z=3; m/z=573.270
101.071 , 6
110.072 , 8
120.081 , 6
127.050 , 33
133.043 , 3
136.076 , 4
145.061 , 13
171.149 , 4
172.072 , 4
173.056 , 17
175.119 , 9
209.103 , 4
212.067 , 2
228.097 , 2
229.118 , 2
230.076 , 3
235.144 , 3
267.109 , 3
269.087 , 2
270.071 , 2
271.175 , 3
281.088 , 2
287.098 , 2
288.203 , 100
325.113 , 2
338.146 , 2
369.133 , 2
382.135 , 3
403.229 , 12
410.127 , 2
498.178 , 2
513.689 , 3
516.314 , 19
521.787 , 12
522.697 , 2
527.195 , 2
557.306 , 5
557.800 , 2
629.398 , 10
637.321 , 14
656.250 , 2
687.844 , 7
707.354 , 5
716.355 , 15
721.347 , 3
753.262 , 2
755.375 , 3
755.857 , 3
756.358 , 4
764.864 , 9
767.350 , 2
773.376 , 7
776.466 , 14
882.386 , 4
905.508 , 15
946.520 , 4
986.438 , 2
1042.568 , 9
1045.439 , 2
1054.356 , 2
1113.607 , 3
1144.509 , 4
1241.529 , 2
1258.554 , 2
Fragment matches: 110.072 imm H, 120.081 imm F, 133.043 imm C(cam), 145.061 a2, 172.072 NG internal, 173.056 b2, 175.119 y1, 209.103 AH internal, 229.118 ID internal, 230.076 DN internal, 267.109 HE internal, 269.087 b3-H2O, 270.071 b3-NH3, 271.175 y2-NH3, 287.098 b3, 288.203 y2, 338.146 AHE internal, 369.133 C(cam)AH internal, 403.229 y3, 498.178 C(cam)AHE internal, 516.314 y4, 521.787 y8^2, 557.306 y9^2, 629.398 y5, 637.321 y10^2, 687.844 y11^2, 707.354 y12-H2O^2, 716.355 y12^2, 764.864 y13-NH3^2, 773.376 y13^2, 776.466 y6, 905.508 y7, 1042.568 y8, 1113.607 y9
Possible identities:
  GDNGTC(cam)AHEFIIDLR: 99%
Theoretical neutral mass: 1716.7890 Da | Matched intensity: 76% | Bonds covered: 13 of 14 | Protein's organism: Marchantia polymorpha | Observed mass: 1716.788 Da

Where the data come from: Species sampled: Marchantia polymorpha. Sample conditions: run type: fraction series; material: thallus with rhizoids; pooled conditions: Tak-1, Tak-2, Mpfer-1, Mpmri-1; extract: strong cation exchange fractionation; fraction: SCX fraction 8. Proteins were proteolysed with trypsin. Data were collected with HCD fragmentation on Q Exactive Plus.